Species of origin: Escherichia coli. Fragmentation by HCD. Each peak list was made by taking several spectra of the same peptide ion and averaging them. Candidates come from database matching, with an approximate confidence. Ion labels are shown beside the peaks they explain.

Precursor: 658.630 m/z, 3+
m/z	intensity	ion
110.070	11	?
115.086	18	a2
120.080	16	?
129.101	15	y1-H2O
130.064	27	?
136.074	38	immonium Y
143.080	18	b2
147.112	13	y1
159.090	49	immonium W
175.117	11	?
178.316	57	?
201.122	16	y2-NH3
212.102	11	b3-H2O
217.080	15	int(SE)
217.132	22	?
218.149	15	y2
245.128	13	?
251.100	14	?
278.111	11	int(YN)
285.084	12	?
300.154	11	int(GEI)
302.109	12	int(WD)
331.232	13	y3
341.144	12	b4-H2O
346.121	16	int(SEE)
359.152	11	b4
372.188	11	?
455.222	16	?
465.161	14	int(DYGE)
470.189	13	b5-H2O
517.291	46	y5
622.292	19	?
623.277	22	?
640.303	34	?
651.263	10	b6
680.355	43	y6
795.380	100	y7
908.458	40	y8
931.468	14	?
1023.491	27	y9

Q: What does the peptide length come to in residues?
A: 17 residues.

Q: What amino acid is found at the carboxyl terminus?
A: K (lysine).

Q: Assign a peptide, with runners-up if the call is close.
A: AASEEYNWDLDYGEIAK, 0.99